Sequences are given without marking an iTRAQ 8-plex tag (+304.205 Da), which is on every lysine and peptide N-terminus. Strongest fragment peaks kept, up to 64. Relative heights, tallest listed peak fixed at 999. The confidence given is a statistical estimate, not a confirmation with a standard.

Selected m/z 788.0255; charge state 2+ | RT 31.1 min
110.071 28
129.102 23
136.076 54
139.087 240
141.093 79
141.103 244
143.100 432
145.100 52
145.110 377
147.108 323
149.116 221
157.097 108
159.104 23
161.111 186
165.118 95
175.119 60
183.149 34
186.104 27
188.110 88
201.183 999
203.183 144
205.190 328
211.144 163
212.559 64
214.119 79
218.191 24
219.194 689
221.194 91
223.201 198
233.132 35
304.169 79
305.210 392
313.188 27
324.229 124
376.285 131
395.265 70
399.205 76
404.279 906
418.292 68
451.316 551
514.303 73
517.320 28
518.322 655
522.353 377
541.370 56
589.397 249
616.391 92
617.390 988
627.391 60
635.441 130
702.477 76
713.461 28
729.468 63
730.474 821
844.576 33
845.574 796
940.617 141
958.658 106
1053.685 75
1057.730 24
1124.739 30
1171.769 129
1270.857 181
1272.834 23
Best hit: VNVIPLIAK
Probability: 99%
Could also be: n/a
Modifications: only the fixed ones
Formula: C60[13C]14H131N17[15N]2O17
Calculated monoisotopic mass: 1574.0381 Da
Precursor error: -1.0 ppm
Bonds covered: 7 of 8
Measured neutral mass: 1574.036 Da
Peak annotations:
110.071 28 none
129.102 23 none
136.076 54 none
139.087 240 none
141.093 79 none
141.103 244 none
143.100 432 none
145.100 52 none
145.110 377 none
147.108 323 none
149.116 221 none
157.097 108 none
159.104 23 none
161.111 186 none
165.118 95 none
175.119 60 none
183.149 34 internal IP-CO
186.104 27 none
188.110 88 none
201.183 999 none
203.183 144 none
205.190 328 none
211.144 163 internal IP
212.559 64 none
214.119 79 internal NV
218.191 24 none
219.194 689 none
221.194 91 none
223.201 198 none
233.132 35 none
304.169 79 none
305.210 392 tag ion
313.188 27 none
324.229 124 internal IPL
376.285 131 a_1+
395.265 70 internal PLIA
399.205 76 none
404.279 906 b_1+
418.292 68 none
451.316 551 y_1+
514.303 73 none
517.320 28 none
518.322 655 b_2+
522.353 377 y_2+
541.370 56 none
589.397 249 a_3+
616.391 92 none
617.390 988 b_3+
627.391 60 none
635.441 130 y_3+
702.477 76 a_4+
713.461 28 none
729.468 63 none
730.474 821 b_4+
844.576 33 none
845.574 796 y_5+
940.617 141 b_6+
958.658 106 y_6+
1053.685 75 b_7+
1057.730 24 y_7+
1124.739 30 b_8+
1171.769 129 y_8+
1270.857 181 none
1272.834 23 none

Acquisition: Derived from Acanthochromis polyacanthus. Recorded for this sample: material: whole brain; time: juvenile, 5 weeks old; extract: protein, tryptic peptides, SCX fractionated; mixed channels: control and elevated CO2 (short-term, long-term, inter-generational) for sensitive and tolerant parental phenotypes. Protease: trypsin. Instrument used: Q Exactive HF.